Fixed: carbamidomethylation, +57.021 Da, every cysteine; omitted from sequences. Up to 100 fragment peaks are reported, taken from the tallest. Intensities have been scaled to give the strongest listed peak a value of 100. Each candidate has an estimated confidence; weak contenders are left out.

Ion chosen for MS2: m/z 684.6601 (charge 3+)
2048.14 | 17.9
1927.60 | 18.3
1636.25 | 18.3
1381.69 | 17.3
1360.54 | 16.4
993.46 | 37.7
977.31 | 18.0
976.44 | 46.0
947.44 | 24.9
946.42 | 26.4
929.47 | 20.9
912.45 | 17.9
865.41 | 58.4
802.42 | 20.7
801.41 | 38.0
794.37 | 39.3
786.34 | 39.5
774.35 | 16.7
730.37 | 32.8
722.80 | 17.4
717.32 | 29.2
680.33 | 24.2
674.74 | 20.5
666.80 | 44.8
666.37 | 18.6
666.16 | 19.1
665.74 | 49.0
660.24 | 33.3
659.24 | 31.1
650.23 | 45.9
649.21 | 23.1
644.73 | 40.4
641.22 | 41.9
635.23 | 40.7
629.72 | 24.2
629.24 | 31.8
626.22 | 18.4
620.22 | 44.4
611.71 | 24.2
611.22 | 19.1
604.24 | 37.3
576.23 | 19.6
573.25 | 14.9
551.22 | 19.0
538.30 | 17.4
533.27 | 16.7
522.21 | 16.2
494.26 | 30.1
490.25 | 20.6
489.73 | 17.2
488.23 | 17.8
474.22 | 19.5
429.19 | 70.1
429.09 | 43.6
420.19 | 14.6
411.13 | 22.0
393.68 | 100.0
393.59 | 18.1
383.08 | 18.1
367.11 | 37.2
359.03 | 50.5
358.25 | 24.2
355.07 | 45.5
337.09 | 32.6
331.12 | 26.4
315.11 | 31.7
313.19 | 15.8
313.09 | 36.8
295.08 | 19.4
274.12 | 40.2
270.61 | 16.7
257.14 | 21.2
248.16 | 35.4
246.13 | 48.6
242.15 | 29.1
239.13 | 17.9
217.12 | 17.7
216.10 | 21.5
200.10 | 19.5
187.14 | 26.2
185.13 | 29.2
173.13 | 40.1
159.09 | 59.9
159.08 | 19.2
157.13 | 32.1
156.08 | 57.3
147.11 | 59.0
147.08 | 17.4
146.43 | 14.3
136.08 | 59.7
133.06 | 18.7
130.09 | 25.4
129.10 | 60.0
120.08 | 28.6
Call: CLSENISAAIQANGEM[Oxidation]VTK
Match probability: 99%
Also possible: -
Formula: C83H142N24O32S2
Precursor mass error: -3.8 ppm
Backbone bonds with an ion: 11 of 18
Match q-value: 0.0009
Taxon: Homo sapiens
Order taken from the database: C1-L2, S3-N5, S7-A9, G14-E15, M16-V17
Labelled peaks:
147.11 → y1
248.16 → y2
494.26 → y4
680.33 → y6
794.37 → y7
865.41 → y8
993.46 → y9
274.12 → b2
604.24 → b5
717.32 → b6
946.42 → b9
129.10 → y1-H2O
130.09 → y1-NH3
730.37 → y7-CH4SO
801.41 → y8-CH4SO
929.47 → y9-CH4SO
976.44 → y9-NH3
488.23 → y9-H2O 2+
786.34 → b7-H2O
246.13 → a2
313.19 → int(AIQ)
331.12 → int(SEN)

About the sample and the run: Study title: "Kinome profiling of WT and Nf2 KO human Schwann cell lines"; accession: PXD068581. Derived from Homo sapiens. Digested with trypsin. Instrument = Q Exactive HF; fragmentation = HCD.